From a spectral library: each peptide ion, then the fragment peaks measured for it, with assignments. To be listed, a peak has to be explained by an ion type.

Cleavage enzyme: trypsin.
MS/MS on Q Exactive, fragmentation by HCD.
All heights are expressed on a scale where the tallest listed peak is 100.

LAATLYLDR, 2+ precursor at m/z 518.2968
BEGIN PEAKS
74.061  10.80 (imm(T))
86.097  100.00 (imm(L/I))
88.040  6.81 (imm(D))
112.087  3.06 (imm(R-NH3))
136.075  14.26 (imm(Y))
157.133  18.38 (a2)
175.118  24.08 (y1)
185.128  18.73 (b2)
256.165  3.27 (b3)
403.229  3.01 (y3)
417.228  4.48 (y7-H2O^2)
566.291  8.72 (y4)
662.346  3.08 (y5-NH3)
679.377  6.93 (y5)
780.420  7.06 (y6)
851.458  13.09 (y7)
922.491  5.14 (y8)
END PEAKS
How sure: confident

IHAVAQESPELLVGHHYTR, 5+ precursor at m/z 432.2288
BEGIN PEAKS
157.096  7.93 (internal VG)
167.092  4.50 (internal GH-CO)
171.112  5.68 (internal AV)
175.118  16.78 (y1)
185.091  7.70 (internal SP)
195.088  9.90 (internal GH)
199.107  17.49 (internal PE-CO)
199.179  10.55 (internal LL-CO)
200.102  4.66 (internal AQ)
209.102  4.57 (internal HA)
227.101  43.70 (internal PE)
227.174  5.82 (internal LL)
251.149  31.08 (b2)
276.168  7.45 (y2)
288.646  14.25 (y4^2)
294.153  8.31 (internal VGH)
296.122  5.29 (internal ESP-H2O)
308.168  4.79 (internal HAV)
314.134  11.24 (internal ESP)
322.186  46.63 (b3)
340.186  11.84 (internal PEL)
357.176  28.22 (y5^2)
375.200  4.50 (b7^2)
379.205  4.81 (internal HAVA)
385.686  48.97 (y6^2)
393.260  8.41 (a4)
409.706  4.65 (b8-H2O^2)
410.205  5.29 (b8-NH3^2)
421.254  39.33 (b4)
426.218  6.92 (y7-H2O^2)
435.221  100.00 (y7^2)
439.228  27.61 (y3)
441.237  60.25 (y11^3)
470.249  10.13 (y12^3)
482.755  5.11 (y8-H2O^2)
491.763  65.28 (y8^2)
531.761  4.51 (b10^2)
548.305  40.82 (y9^2)
576.286  60.74 (y4)
603.819  16.80 (y10-H2O^2)
612.825  20.00 (y10^2)
620.348  16.65 (b6)
661.350  24.37 (y11^2)
713.345  9.66 (y5)
749.388  13.95 (b7)
770.366  35.67 (y6)
818.412  11.76 (b8-H2O)
836.417  15.95 (b8)
869.433  17.76 (y7)
982.515  5.20 (y8)
1062.518  12.76 (b10)
END PEAKS
How sure: confident

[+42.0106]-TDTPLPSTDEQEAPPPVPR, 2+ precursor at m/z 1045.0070
BEGIN PEAKS
171.076  2.05 (internal ST-H2O)
175.118  2.86 (y1)
183.148  8.31 (internal PL-CO)
189.086  7.01 (internal ST)
211.143  4.28 (internal PL)
217.081  1.14 (internal DT)
241.081  6.16 (b2-H2O)
259.092  1.75 (b2)
272.170  27.86 (y2)
312.190  1.09 (internal TPL)
314.133  3.34 (internal DTP)
332.144  5.08 (a3)
342.128  16.06 (b3-H2O)
360.139  17.00 (b3)
391.233  5.15 (internal PPPV)
395.228  1.52 (internal PLPS)
401.164  5.41 (internal PSTD)
439.180  19.76 (b4-H2O)
457.191  16.98 (b4)
468.290  3.10 (y4)
530.206  4.63 (internal PSTDE)
542.278  1.02 (a5)
552.264  4.91 (b5-H2O)
565.343  12.74 (y5)
570.275  7.98 (b5)
611.300  2.19 (internal PLPSTD)
645.368  1.40 (y6-NH3)
658.263  5.12 (internal PSTDEQ)
662.395  100.00 (y6)
667.327  1.41 (b6)
733.432  12.96 (y7)
751.862  3.07 (y14-NH3^2)
760.370  50.59 (y14^2)
816.910  2.03 (y15^2)
856.431  1.30 (y16-H2O^2)
862.475  5.76 (y8)
865.438  17.55 (y16^2)
915.962  3.13 (y17^2)
990.531  5.24 (y9)
1119.576  5.09 (y10)
1234.599  6.72 (y11)
1335.648  5.59 (y12)
1356.576  2.37 (b12)
1409.595  1.43 (b13-H2O)
1422.682  4.36 (y13)
1427.605  1.65 (b13)
1501.732  2.35 (y14-H2O)
1502.719  2.41 (y14-NH3)
1519.731  77.88 (y14)
1632.819  3.43 (y15)
1729.869  13.13 (y16)
END PEAKS
How sure: confident

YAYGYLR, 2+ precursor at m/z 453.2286
BEGIN PEAKS
86.097  46.26 (imm(L/I))
112.087  2.57 (imm(R-NH3))
136.075  100.00 (imm(Y))
158.092  3.03 (y1-NH3)
175.118  22.29 (y1)
207.112  46.12 (a2)
221.091  1.37 (internal YG)
235.107  19.17 (b2)
271.174  4.33 (y2-NH3)
288.201  6.13 (y2)
336.179  1.30 (y5^2)
451.263  3.68 (y3)
508.285  23.54 (y4)
671.347  48.29 (y5)
742.385  19.81 (y6)
END PEAKS
How sure: confident